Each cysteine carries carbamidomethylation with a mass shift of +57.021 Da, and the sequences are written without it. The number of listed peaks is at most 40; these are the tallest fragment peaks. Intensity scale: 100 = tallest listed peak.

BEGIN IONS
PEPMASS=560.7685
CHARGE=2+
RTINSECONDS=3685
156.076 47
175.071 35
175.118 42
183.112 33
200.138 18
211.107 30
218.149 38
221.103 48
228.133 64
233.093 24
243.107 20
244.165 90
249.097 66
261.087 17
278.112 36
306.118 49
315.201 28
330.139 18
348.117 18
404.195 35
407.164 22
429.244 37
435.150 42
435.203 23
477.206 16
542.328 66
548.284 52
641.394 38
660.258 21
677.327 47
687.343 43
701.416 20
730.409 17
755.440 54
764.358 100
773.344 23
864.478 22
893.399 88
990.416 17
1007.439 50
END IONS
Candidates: {"LNESELMER": "confident"}
Monoisotopic mass: 1119.5230 Da; Error: -0.5 ppm; Bond coverage: 7 of 8; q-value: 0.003; Order not fixed by the main ion series: M7-E8
Labelled peaks:
m/z 175.118: y1
m/z 200.138: a2
m/z 211.107: b2-NH3
m/z 228.133: b2
m/z 435.203: y3
m/z 548.284: y4
m/z 677.327: y5
m/z 764.358: y6
m/z 893.399: y7
m/z 990.416: y8-NH3
m/z 1007.439: y8

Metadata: The peptides come from proteins digested with trypsin. Data were collected on Q Exactive.